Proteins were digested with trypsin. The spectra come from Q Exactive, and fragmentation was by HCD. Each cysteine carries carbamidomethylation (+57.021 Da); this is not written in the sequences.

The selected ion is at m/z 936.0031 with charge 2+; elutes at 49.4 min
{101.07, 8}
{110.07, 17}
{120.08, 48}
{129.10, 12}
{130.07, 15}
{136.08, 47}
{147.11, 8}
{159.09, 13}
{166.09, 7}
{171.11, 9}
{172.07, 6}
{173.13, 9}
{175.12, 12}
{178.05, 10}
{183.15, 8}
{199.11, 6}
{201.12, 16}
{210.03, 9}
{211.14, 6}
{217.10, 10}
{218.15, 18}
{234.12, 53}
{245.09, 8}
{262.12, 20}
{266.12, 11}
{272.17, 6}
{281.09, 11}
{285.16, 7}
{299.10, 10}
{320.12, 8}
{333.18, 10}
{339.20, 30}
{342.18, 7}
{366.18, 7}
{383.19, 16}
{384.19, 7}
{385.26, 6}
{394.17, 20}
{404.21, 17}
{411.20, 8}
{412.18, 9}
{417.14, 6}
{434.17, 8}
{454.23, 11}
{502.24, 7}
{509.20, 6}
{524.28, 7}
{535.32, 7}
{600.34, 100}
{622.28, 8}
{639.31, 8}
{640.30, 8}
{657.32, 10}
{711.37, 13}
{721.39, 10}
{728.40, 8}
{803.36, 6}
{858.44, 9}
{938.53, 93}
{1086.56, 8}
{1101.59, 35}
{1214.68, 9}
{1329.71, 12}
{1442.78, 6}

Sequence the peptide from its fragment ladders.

The precursor, m/z 936.0031 with charge state 2+, has neutral mass 1869.992 Da.

y ions, from the C-terminus, starting at water plus a proton (19.018):
y1 147.11: +128.09 = K
y2 218.15: +71.04 = A
y3 333.18: +115.03 = D
y4 404.21: +71.03 = A
y6 600.34: +196.13 = a gap that could be P + V
y7 728.40: +128.06 = Q
y9 938.53: +210.13 = a gap that could be L/I + P
y10 1101.59: +163.06 = Y
y11 1214.68: +113.09 = L/I
y12 1329.71: +115.03 = D
y13 1442.78: +113.07 = L/I
Final y -> MH+: 428.22 = unidentified residues

For the b series, read from the N-terminus and start from a proton (1.007):
b2 171.11: +170.10 = a gap that could be A + V, or G + L/I
b3 285.16: +114.05 = N
b4 342.18: +57.02 = G
b? 657.32: +315.14 = a gap that could be E + W

Joining the ladders at b 342.18 and y 1442.78: 87.05 = S

Together the steps give <gap 170.10>NGSLDLY<gap 210.13>Q<gap 196.13>ADAK, with each open stretch written as its mass. Mass does not tell L from I, so L stands for either.

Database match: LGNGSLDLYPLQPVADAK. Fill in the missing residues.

Gap 170.10 -> LG (170.106)
Gap 210.13 -> PL (210.137)
Gap 196.13 -> PV (196.121)
Total: 1869.984 Da calculated, 1869.992 Da from the precursor.

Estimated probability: 0.99
Labelled peaks:
147.11,y1
218.15,y2
333.18,y3
404.21,y4
600.34,y6
728.40,y7
938.53,y9
1101.59,y10
1214.68,y11
1329.71,y12
1442.78,y13
171.11,b2
285.16,b3
342.18,b4
657.32,b7
129.10,y1-H2O
201.12,y2-NH3
711.37,y7-NH3
411.20,b5-H2O
412.18,b5-NH3
524.28,b6-H2O
639.31,b7-H2O
640.30,b7-NH3
172.07,GN internal
183.15,PL-CO internal
211.14,PL internal
339.20,PLQ internal
383.19,PVAD internal
454.23,PVADA internal
535.32,PLQPV internal
101.07,imm. Q
136.08,imm. Y